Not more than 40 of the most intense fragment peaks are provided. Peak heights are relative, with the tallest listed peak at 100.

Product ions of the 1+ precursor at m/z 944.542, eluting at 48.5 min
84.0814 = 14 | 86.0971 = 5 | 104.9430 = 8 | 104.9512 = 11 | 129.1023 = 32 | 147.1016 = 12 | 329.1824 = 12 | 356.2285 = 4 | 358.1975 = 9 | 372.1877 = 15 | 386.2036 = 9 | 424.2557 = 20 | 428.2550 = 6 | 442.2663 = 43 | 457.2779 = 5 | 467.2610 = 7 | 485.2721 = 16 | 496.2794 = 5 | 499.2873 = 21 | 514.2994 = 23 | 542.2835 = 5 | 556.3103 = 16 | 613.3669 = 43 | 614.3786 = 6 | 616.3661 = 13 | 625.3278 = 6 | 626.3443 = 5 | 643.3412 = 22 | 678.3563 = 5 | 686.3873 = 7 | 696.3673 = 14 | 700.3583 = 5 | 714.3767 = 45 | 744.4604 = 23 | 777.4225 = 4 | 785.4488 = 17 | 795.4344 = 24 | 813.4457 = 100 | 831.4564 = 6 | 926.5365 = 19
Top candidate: AEKLGGSAVI
How sure: 99%
Monoisotopic mass: 943.5338 Da
Explained intensity: 65%
Bond coverage: 8 of 9
Protein: Cofilin-1 (CFL1, P23528)
Taxon: Homo sapiens
Residues the ladder does not order: A1-E2
Annotated peaks:
84.0814 → imm. K-NH3
86.0971 → imm. L/I
329.1824 → b3+
356.2285 → int(KLGG)
428.2550 → y5-H2O+
442.2663 → b4+
485.2721 → y6-H2O+
499.2873 → b5+
556.3103 → b6+
616.3661 → y7+
625.3278 → b7-H2O+
643.3412 → b7+
686.3873 → a8+
696.3673 → b8-H2O+
714.3767 → b8+
744.4604 → y8+
785.4488 → a9+
795.4344 → b9-H2O+
813.4457 → b9+
926.5365 → parent-H2O+

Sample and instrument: Organism of origin: Homo sapiens. A protease was not used on the sample before the peptides were measured. Spectra were acquired by HCD fragmentation; the instrument was Q Exactive.